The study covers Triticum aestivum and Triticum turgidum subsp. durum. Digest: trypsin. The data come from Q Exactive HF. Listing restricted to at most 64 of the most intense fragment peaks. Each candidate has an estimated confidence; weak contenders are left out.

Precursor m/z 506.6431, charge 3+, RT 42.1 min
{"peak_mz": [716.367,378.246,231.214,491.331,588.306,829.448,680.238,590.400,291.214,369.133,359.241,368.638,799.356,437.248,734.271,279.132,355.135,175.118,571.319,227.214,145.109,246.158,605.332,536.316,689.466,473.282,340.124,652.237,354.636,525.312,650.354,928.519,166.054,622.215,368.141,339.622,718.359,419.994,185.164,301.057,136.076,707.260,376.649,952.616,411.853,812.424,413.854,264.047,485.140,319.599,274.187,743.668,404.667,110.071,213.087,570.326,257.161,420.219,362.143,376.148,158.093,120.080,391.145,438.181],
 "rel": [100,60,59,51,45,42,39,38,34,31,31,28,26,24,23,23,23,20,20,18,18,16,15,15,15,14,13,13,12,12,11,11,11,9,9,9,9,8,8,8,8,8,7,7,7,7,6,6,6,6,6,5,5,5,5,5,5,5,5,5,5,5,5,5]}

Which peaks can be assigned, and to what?
291.214 y1 +K[iTRAQ4plex]
378.246 y2 +S
491.331 y3 +L
590.400 y4 +V
689.466 y5 +V
246.158 b1 +[iTRAQ4plex]-T
359.241 b2 +L
473.282 b3 +N
588.306 b4 +D
716.367 b5 +Q
829.448 b6 +I
928.519 b7 +V
274.187 y1-NH3
812.424 b6-NH3
145.109 whole tag

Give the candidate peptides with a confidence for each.
[iTRAQ4plex]-TLNDQIVVLSK[iTRAQ4plex] (secure, 99%)